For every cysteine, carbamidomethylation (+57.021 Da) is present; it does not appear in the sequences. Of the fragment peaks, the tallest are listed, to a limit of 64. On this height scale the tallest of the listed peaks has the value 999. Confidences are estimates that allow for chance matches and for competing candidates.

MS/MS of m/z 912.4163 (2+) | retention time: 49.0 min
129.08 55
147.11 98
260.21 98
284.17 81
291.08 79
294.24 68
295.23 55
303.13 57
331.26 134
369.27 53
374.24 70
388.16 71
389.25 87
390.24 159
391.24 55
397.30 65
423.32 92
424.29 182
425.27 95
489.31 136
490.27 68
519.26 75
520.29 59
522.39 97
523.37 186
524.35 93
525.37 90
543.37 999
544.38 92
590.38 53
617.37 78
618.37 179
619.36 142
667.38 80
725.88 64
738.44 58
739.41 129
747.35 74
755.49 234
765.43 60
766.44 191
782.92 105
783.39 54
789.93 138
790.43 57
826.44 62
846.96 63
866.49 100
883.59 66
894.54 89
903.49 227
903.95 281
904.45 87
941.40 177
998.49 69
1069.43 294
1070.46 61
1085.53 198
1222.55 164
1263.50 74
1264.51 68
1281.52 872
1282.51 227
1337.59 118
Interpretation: MNGALDHSDQPDPDAIK [very high]
Modifications: none
Chemical formula: C75H118N22O29S
Monoisotopic mass: 1822.8156 Da
Mass error: +1.4 ppm
Cleavages seen: 14 of 16
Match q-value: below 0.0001
From protein: CUGBP Elav-like family member 2 (CELF2, O95319)
Protein's organism: Homo sapiens
Order not shown by the fragments: P11-D12, P13-D14
Assigned peaks:
129.08 55 y_1-H2O
147.11 98 y_1
260.21 98 y_2
284.17 81 unknown
291.08 79 unknown
294.24 68 unknown
295.23 55 unknown
303.13 57 b_3
331.26 134 y_3
369.27 53 unknown
374.24 70 b_4
388.16 71 unknown
389.25 87 unknown
390.24 159 unknown
391.24 55 unknown
397.30 65 unknown
423.32 92 unknown
424.29 182 unknown
425.27 95 unknown
489.31 136 unknown
490.27 68 unknown
519.26 75 unknown
520.29 59 unknown
522.39 97 unknown
523.37 186 unknown
524.35 93 unknown
525.37 90 unknown
543.37 999 y_5
544.38 92 y_5 isotope
590.38 53 unknown
617.37 78 unknown
618.37 179 unknown
619.36 142 unknown
667.38 80 unknown
725.88 64 y_13++
738.44 58 unknown
739.41 129 b_7
747.35 74 b_14++
755.49 234 y_7
765.43 60 unknown
766.44 191 unknown
782.92 105 b_15++
783.39 54 unknown
789.93 138 y_15++
790.43 57 unknown
826.44 62 b_8
846.96 63 y_16++
866.49 100 y_8-NH3
883.59 66 y_8
894.54 89 unknown
903.49 227 precursor-H2O++
903.95 281 unknown
904.45 87 unknown
941.40 177 b_9
998.49 69 y_9
1069.43 294 b_10
1070.46 61 b_10 isotope
1085.53 198 y_10
1222.55 164 y_11
1263.50 74 b_12-H2O
1264.51 68 unknown
1281.52 872 b_12
1282.51 227 b_12 isotope
1337.59 118 y_12

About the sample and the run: organism=Homo sapiens. Proteolytic enzyme: trypsin. Recorded with HCD fragmentation (instrument: Orbitrap Fusion Lumos). The fragment scans are low resolution (about ±0.5 m/z).